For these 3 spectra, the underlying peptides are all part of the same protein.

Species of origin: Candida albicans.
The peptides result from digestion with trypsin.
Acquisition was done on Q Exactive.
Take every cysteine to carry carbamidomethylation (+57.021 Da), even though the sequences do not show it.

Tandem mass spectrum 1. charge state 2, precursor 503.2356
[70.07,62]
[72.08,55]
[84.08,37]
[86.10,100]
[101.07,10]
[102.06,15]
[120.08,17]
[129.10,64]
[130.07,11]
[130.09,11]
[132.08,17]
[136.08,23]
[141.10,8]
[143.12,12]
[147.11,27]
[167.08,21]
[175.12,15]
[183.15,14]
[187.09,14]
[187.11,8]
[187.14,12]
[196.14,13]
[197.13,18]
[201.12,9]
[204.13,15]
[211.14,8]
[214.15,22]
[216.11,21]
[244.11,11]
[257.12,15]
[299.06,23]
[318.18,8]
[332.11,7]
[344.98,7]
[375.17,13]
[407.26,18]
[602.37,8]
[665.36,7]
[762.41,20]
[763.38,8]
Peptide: GWSEDLNGK
Probability correct: 95%
Annotated peaks: immonium K-NH3 = 84.08; immonium L/I = 86.10; immonium E = 102.06; y1-H2O = 129.10; y1-NH3 = 130.09; y1 = 147.11; y2-NH3 = 187.11; y2 = 204.13; a2 = 216.11; b2 = 244.11; y3 = 318.18; internal-SED = 332.11

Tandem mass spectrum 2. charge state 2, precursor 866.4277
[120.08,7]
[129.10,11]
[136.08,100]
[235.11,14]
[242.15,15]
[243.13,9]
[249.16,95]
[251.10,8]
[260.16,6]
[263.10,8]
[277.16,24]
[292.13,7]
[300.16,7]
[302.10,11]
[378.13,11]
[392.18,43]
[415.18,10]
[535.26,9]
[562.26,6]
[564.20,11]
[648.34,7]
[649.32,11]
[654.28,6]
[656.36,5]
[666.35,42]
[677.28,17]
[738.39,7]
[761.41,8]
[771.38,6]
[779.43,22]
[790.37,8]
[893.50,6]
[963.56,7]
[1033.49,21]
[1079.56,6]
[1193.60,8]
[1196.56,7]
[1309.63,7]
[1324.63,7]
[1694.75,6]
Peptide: YLDFDDALLKDYQL
Probability correct: 99%
Annotated peaks: immonium F = 120.08; immonium Y = 136.08; internal-DF-CO = 235.11; y2-H2O = 242.15; y2-NH3 = 243.13; a2 = 249.16; y2 = 260.16; internal-DF = 263.10; b2 = 277.16; internal-YQ = 292.13; internal-DAL = 300.16; internal-DDA = 302.10; internal-DFD = 378.13; b3 = 392.18; internal-DDAL = 415.18; internal-KDYQ = 535.26; y5-H2O = 648.34; y5-NH3 = 649.32; b5 = 654.28; y5 = 666.35; y6-H2O = 761.41; y6 = 779.43; y10 = 1193.60; b11 = 1309.63

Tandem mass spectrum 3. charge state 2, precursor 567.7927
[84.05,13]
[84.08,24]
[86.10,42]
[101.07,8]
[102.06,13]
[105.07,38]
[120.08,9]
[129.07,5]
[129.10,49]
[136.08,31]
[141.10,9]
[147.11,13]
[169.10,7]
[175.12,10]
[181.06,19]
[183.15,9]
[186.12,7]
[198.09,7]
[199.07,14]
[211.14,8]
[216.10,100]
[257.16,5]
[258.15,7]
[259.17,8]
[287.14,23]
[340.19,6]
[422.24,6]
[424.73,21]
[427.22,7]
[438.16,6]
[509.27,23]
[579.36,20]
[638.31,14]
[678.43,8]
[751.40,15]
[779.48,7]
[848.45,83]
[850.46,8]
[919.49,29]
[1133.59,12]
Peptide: SQAPLESFQK
Probability correct: 99%
Annotated peaks: immonium E-H2O = 84.05; immonium K-NH3 = 84.08; immonium L/I = 86.10; immonium Q = 101.07; immonium E = 102.06; immonium F = 120.08; y1-H2O = 129.10; internal-AP-CO = 141.10; y1 = 147.11; internal-AP = 169.10; internal-PL-CO = 183.15; b2-H2O = 198.09; b2-NH3 = 199.07; internal-PL = 211.14; b2 = 216.10; y2-H2O = 257.16; y2-NH3 = 258.15; b3 = 287.14; y3 = 422.24; y7 2+ = 424.73; internal-PLES = 427.22; y4 = 509.27; y5 = 638.31; y6 = 751.40; y7 = 848.45; y8 = 919.49

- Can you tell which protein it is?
  Fma1p (FMA1, A0A1D8PDA4).

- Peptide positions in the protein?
  SQAPLESFQK (36-45), GWSEDLNGK (231-239), YLDFDDALLKDYQL (240-253).

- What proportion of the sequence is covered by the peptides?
  Residue count: 33 covered of 253 total (13%).